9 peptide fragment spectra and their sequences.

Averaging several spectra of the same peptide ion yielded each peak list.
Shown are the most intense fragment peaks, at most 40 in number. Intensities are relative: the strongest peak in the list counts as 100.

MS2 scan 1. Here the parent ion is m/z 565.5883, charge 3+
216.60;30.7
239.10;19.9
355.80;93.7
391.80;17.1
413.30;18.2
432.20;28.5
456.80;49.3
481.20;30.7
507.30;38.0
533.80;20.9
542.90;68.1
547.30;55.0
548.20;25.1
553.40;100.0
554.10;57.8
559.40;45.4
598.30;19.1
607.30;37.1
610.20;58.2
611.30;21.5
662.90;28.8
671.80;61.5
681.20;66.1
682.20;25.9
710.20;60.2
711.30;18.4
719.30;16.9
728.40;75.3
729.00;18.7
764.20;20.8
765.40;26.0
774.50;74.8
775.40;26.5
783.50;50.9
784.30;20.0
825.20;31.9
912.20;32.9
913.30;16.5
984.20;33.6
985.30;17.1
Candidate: Q[-17.0265]QIEEATSDYDREK
Confidence in the match: very high
Peak assignments:
mz,ion
355.80,y5++
728.40,y12++
774.50,b13++
542.90,y9++
671.80,y11++
710.20,y5 or b12++
547.30,y4
456.80,y7++
507.30,y8++
607.30,y10++
912.20,y7
825.20,y6
216.60,y3++
662.90,y11-H2O++
432.20,y3
548.20,y4 isotope
533.80,y9-H2O++
598.30,y10-H2O++
413.30,y6++
719.30,y12-H2O++
913.30,y7 isotope

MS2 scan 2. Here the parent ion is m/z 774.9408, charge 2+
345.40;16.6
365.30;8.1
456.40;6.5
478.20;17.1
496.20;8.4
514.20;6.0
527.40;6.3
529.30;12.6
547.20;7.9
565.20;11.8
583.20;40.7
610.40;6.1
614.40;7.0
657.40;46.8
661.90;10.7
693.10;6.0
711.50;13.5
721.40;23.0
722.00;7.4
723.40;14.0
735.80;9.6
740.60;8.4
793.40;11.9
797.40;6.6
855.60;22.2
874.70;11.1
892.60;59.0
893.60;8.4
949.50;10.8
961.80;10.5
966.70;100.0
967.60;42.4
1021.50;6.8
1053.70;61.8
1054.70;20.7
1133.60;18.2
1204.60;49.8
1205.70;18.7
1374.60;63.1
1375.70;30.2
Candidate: Q[-17.0265]PSSLSPLVQLAGIR
Confidence in the match: very high
Peak assignments:
mz,ion
966.70,y9
1374.60,b14
1053.70,y10
892.60,b9
1204.60,b12
657.40,y6
967.60,y9 isotope
583.20,b6
1375.70,b14 isotope
1054.70,y10 isotope
1205.70,b12 isotope
1133.60,b11
478.20,b5-H2O
345.40,y3
529.30,y5
793.40,b8
565.20,b6-H2O
949.50,y9-NH3
661.90,y13-H2O++
893.60,b9 isotope
496.20,b5
365.30,b4-H2O
527.40,y10++

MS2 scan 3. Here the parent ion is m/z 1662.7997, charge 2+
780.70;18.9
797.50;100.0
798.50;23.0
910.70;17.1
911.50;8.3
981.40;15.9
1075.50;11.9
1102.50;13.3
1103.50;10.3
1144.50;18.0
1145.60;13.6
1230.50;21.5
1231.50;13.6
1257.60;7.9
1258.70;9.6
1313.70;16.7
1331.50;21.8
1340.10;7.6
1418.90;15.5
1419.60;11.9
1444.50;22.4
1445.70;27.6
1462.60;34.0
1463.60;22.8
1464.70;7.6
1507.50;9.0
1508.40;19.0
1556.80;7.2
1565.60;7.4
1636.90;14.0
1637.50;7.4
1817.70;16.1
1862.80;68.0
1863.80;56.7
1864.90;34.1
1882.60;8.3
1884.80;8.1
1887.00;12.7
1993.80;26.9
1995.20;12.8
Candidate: NVAVFDTAFHQTMPEESYLYALPYNLYK
Confidence in the match: very high
Peak assignments:
mz,ion
797.50,y6
1862.80,y15
1863.80,y15 isotope
1462.60,b13
1445.70,b13-NH3
1993.80,y16
798.50,y6 isotope
1463.60,b13 isotope
1444.50,b13-H2O
1331.50,b12
1230.50,b11
1508.40,b26++
1144.50,y9
1817.70,b16
981.40,y8
1636.90,y13
1231.50,b11 isotope
1145.60,y9 isotope
1102.50,b10
1103.50,b10 isotope
1257.60,y10
1340.10,y22++

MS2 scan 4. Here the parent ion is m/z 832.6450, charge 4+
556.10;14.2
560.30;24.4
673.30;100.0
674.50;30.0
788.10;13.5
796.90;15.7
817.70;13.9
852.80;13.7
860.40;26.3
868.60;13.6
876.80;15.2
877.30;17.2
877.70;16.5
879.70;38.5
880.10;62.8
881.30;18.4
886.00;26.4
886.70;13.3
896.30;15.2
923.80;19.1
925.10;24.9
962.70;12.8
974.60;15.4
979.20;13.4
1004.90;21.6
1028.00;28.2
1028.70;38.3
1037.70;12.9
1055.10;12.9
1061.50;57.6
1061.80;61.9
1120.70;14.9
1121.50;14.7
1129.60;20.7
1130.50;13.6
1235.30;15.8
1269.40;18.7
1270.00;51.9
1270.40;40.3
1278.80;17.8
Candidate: VTLELSGC[+57.0215]PIDADGFC[+57.0215]PMDKFDSVLNEAVK
Confidence in the match: high
Peak assignments:
mz,ion
673.30,y6
860.40,b8
925.10,y25+++
560.30,y5
1129.60,y20++
1278.80,b23++
1235.30,b22++
796.90,y14++
974.60,y9
876.80,y15++ or y23+++
979.20,y17++
962.70,y26+++

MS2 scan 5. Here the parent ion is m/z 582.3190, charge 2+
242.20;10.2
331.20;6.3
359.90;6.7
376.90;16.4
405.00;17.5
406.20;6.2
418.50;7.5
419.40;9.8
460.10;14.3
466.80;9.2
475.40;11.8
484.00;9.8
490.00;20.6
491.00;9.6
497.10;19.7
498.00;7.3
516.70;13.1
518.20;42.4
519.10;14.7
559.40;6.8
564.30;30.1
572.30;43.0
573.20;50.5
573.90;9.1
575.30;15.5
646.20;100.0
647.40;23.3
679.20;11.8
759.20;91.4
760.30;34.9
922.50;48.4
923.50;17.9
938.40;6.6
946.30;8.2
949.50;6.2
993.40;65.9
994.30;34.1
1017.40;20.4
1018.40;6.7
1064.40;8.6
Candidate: VAAYLADEIAK
Confidence in the match: very high
Peak assignments:
mz,ion
646.20,y6
759.20,y7
993.40,y9
573.20,parent-H2O++
922.50,y8
518.20,b5
760.30,y7 isotope
994.30,y9 isotope
1017.40,b10
497.10,y9++
923.50,y8 isotope
405.00,b4
575.30,y5
519.10,b5 isotope
460.10,y4
242.20,b3
1064.40,y10
946.30,b9
1018.40,b10 isotope
331.20,y3

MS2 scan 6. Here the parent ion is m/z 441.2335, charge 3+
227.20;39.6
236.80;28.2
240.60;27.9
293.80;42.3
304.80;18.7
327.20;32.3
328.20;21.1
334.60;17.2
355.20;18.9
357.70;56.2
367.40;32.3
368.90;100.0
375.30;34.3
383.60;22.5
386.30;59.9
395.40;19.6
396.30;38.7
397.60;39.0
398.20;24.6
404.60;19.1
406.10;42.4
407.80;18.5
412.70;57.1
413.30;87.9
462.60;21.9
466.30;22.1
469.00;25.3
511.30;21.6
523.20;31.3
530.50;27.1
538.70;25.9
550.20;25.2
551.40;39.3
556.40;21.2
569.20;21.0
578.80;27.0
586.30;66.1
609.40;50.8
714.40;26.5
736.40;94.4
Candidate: SALNSLQGAFSAR
Confidence in the match: high
Peak assignments:
mz,ion
368.90,y7++
736.40,y7
586.30,b6
386.30,b8++ or b4
412.70,b9-H2O++
357.70,b7++
293.80,b6++
551.40,y5
714.40,b7
538.70,b11++
469.00,y9++
304.80,y6++

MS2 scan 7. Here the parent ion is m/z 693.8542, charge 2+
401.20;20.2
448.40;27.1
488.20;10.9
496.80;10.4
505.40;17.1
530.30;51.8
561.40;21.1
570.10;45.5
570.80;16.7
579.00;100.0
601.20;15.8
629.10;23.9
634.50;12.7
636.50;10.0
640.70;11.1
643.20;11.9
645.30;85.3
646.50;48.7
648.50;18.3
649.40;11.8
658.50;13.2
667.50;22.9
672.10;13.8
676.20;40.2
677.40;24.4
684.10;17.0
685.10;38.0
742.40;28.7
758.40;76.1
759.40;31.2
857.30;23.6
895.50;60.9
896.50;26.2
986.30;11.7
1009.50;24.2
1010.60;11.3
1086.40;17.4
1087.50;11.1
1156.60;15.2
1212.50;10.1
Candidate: TEFNHIDEIIR
Confidence in the match: very high
Peak assignments:
mz,ion
579.00,y9++
645.30,y5
758.40,y6
895.50,y7
530.30,y4
685.10,parent-H2O++
759.40,y6 isotope
742.40,b6
448.40,y7++
896.50,y7 isotope
1009.50,y8
629.10,b5
857.30,b7
401.20,y3
505.40,y8++
601.20,a5
1156.60,y9
643.20,y10++
986.30,b8
1010.60,y8 isotope
1212.50,b10

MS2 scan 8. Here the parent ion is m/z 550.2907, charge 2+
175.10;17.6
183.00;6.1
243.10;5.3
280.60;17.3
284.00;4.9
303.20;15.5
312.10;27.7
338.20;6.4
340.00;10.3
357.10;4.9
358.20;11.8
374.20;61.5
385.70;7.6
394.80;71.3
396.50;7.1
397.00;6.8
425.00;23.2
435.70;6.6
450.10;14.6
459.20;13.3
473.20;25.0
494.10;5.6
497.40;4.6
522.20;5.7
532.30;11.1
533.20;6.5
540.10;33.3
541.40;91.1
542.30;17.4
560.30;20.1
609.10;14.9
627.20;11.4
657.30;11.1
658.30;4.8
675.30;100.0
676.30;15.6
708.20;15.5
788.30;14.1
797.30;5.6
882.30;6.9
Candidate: Q[-17.0265]AELDSVAKR
Confidence in the match: very high
Peak assignments:
mz,ion
675.30,y6
541.40,parent-H2O++
394.80,y7++
374.20,y3
540.10,b5
312.10,b3
473.20,y4
425.00,b4
560.30,y5
175.10,y1
280.60,y5++
676.30,y6 isotope
708.20,b7-H2O
303.20,y2
609.10,b6-H2O
788.30,y7
459.20,y8++
627.20,b6
657.30,y6-H2O
385.70,y7-H2O++
338.20,y6++
183.00,b2
522.20,b5-H2O
797.30,b8
284.00,a3
357.10,y3-NH3

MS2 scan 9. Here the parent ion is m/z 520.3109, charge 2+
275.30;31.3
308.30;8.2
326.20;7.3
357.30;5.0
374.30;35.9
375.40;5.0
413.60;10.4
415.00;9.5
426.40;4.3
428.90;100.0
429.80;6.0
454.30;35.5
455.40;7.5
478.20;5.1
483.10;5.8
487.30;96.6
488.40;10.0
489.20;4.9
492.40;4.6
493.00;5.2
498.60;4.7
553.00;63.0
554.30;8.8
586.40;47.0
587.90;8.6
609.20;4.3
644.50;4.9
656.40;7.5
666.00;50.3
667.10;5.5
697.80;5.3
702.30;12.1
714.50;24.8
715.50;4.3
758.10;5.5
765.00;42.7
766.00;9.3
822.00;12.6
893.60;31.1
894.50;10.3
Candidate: Q[-17.0265]TIQVIVGAK
Confidence in the match: very high
Peak assignments:
mz,ion
487.30,y5
586.40,y6
374.30,y4
454.30,b4
275.30,y3
893.60,b9
714.50,y7
894.50,b9 isotope
488.40,y5 isotope
308.30,b3-H2O
455.40,b4 isotope
326.20,b3
375.40,y4 isotope
357.30,y4-NH3
426.40,a4
715.50,y7 isotope

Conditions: Derived from Escherichia coli. Fragmented by CID. Fragment masses are of low resolution, good to about 0.5 m/z.